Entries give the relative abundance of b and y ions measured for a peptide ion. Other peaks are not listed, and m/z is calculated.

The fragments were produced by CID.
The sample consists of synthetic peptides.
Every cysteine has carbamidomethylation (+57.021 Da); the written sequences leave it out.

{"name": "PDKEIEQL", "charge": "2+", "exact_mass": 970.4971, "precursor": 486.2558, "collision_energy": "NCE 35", "ms2": [[213.09,13,"b2"],[260.16,19,"y2"],[292.16,1,"b5^2+"],[341.18,16,"b3"],[356.68,11,"b6^2+"],[380.22,6,"y6^2+"],[389.20,25,"y3"],[420.71,100,"b7^2+"],[437.73,1,"y7^2+"],[470.22,22,"b4"],[502.29,3,"y4"],[583.31,58,"b5"],[631.33,4,"y5"],[712.35,66,"b6"],[759.42,24,"y6"],[840.41,23,"b7"],[874.45,20,"y7"]]}

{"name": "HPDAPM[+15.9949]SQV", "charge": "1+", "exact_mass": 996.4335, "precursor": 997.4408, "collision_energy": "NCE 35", "ms2": [[421.18,7,"b4"],[480.21,2,"y4"],[518.24,3,"b5"],[577.27,100,"y5"],[648.30,80,"y6"],[665.27,2,"b6"],[752.30,3,"b7"],[763.33,23,"y7"],[860.38,86,"y8"],[880.36,14,"b8"]]}

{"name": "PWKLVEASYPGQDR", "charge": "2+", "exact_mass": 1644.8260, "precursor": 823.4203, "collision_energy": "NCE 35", "ms2": [[284.14,17,"b2"],[290.15,2,"y2"],[411.69,2,"y7^2+"],[412.23,17,"b3"],[456.25,4,"b8^2+"],[475.23,5,"y4"],[511.73,2,"y9^2+"],[525.32,24,"b4"],[537.78,3,"b9^2+"],[561.26,2,"y10^2+"],[572.28,100,"y5"],[617.81,2,"y11^2+"],[624.39,29,"b5"],[678.85,2,"b12^2+"],[681.85,42,"y12^2+"],[735.34,44,"y6"],[736.36,13,"b13^2+"],[753.43,35,"b6"],[774.89,12,"y13^2+"],[893.41,60,"y8"],[911.50,26,"b8"],[1022.45,82,"y9"],[1074.56,67,"b9"],[1121.52,71,"y10"],[1171.61,2,"b10"],[1234.61,43,"y11"],[1356.69,4,"b12"],[1362.70,9,"y12"],[1471.72,11,"b13"]]}

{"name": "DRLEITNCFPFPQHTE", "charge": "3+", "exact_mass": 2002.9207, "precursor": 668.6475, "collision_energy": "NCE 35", "ms2": [[249.11,1,"y2"],[306.14,12,"y5^2+"],[386.17,4,"y3"],[421.72,3,"b7^2+"],[428.20,26,"y7^2+"],[501.74,29,"y8^2+"],[514.26,4,"b4"],[575.27,38,"b9^2+"],[581.75,5,"y9^2+"],[611.28,34,"y5"],[623.80,6,"b10^2+"],[627.35,8,"b5"],[638.77,5,"y10^2+"],[689.30,7,"y11^2+"],[697.33,23,"b11^2+"],[728.39,4,"b6"],[745.86,3,"b12^2+"],[758.35,6,"y6"],[810.36,11,"y13^2+"],[842.44,4,"b7"],[855.40,100,"y7"],[866.90,1,"y14^2+"],[878.42,4,"b14^2+"],[928.94,10,"b15^2+"],[944.95,2,"y15^2+"],[1002.47,16,"y8"],[1149.54,16,"b9"],[1393.66,4,"b11"]]}

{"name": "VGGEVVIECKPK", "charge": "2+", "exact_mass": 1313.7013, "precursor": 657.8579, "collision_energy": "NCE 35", "ms2": [[214.12,3,"b3"],[244.17,18,"y2"],[343.16,27,"b4"],[372.26,7,"y3"],[437.25,2,"y7^2+"],[442.23,29,"b5"],[486.78,5,"y8^2+"],[532.29,36,"y4"],[541.30,20,"b6"],[551.30,6,"y9^2+"],[579.81,20,"y10^2+"],[608.32,26,"y11^2+"],[661.33,2,"y5"],[774.42,100,"y6"],[783.42,10,"b8"],[873.49,100,"y7"],[943.46,6,"b9"],[972.55,36,"y8"],[1071.55,10,"b10"],[1101.60,1,"y9"],[1158.62,2,"y10"],[1215.64,2,"y11"]]}

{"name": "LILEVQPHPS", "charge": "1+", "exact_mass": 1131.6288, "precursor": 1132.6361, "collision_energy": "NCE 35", "ms2": [[340.16,4,"y3"],[437.21,51,"y4"],[469.30,8,"b4"],[565.27,7,"y5"],[568.37,11,"b5"],[664.34,15,"y6"],[696.43,20,"b6"],[793.38,12,"y7"],[906.47,14,"y8"],[930.54,100,"b8"],[1019.55,1,"y9"],[1027.59,13,"b9"]]}

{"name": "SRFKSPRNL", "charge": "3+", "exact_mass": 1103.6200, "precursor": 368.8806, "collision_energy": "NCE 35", "ms2": [[132.10,2,"y1"],[244.14,13,"b2"],[246.14,1,"y2"],[250.15,34,"y4^2+"],[260.16,7,"b4^2+"],[293.67,34,"y5^2+"],[303.67,61,"b5^2+"],[352.20,1,"b6^2+"],[357.72,20,"y6^2+"],[391.21,10,"b3"],[402.25,8,"y3"],[430.25,4,"b7^2+"],[431.25,4,"y7^2+"],[487.27,13,"b8^2+"],[499.30,84,"y4"],[519.30,100,"b4"],[586.33,19,"y5"],[606.34,2,"b5"]]}